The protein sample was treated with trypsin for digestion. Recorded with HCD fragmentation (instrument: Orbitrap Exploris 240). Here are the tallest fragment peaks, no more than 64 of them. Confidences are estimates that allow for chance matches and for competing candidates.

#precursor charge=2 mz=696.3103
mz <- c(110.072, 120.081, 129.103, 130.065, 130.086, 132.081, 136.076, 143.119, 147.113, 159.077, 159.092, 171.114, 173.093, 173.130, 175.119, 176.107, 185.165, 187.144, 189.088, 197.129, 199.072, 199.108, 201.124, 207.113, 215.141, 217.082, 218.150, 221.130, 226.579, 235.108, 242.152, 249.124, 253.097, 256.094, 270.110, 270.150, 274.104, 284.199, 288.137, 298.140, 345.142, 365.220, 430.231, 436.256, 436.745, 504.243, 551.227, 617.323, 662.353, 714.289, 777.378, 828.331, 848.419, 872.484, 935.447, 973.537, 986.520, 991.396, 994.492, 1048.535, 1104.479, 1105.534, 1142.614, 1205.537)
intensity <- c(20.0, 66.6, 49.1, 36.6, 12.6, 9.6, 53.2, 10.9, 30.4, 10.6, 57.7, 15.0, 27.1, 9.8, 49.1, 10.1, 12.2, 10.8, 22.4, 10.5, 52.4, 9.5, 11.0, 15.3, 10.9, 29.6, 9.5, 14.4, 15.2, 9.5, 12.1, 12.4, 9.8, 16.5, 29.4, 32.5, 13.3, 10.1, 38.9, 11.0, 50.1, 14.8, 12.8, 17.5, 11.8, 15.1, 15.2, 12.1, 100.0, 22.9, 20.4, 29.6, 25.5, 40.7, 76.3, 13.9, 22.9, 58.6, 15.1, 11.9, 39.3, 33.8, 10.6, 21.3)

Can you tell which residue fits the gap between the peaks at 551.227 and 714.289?
The gap equals 163.062 and corresponds to tyrosine (Y), which has a residue mass of 163.063.

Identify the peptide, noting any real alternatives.
WTIYNYC(cam)TDR 99%

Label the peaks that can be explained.
ion	m/z
Y immonium	136.076
W immonium	159.092
y1	175.119
b2	288.137
y4	551.227
y5	714.289
y6	828.331
y7	991.396
y8	1104.479
y9	1205.537

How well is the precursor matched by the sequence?
We calculate m/z 696.3061, so the error is +6.1 ppm.